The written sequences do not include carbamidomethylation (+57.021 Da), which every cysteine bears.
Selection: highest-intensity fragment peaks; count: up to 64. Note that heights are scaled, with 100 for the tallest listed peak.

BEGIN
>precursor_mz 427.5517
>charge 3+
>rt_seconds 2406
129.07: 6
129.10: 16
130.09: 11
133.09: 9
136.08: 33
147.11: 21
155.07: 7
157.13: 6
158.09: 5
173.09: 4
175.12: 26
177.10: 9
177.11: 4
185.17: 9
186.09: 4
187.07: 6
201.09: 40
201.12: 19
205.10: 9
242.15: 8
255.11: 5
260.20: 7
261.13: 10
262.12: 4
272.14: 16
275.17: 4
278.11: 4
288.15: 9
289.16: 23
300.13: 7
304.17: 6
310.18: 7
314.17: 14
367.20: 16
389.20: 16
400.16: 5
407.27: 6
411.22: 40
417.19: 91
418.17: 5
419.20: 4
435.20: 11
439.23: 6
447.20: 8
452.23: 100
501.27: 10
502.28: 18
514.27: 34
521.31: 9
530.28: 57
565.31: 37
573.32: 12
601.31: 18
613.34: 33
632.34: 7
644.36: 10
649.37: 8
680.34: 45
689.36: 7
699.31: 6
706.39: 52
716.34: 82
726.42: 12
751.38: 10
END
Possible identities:
1. RMEIADIYNR (0.99)
Monoisotopic mass: 1279.6343 Da
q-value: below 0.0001
Measured neutral mass: 1279.633 Da
Interpreted peaks:
136.08  immonium Y
158.09  y1-NH3
175.12  y1
187.07  internal AD
272.14  y2-NH3
278.11  internal YN
288.15  b2
289.16  y2
314.17  internal EIA
389.20  a3
400.16  b3-NH3
417.19  b3
435.20  y3-NH3
452.23  y3
502.28  a4
530.28  b4
565.31  y4
573.32  a5
601.31  b5
680.34  y5
699.31  b6-NH3
716.34  b6
751.38  y6
Probable second peptide in the scan: FGQNFLK (2+), giving y1 147.11, b2 205.10, y2 260.20, y3 407.27, b4 447.20, y4 521.31, y5 649.37, y6 706.39

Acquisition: Organisms in this study: Sulfurospirillum multivorans and Sulfurospirillum cavolei NBRC 109482. enzyme=trypsin. Run on Orbitrap Fusion, fragmented with HCD.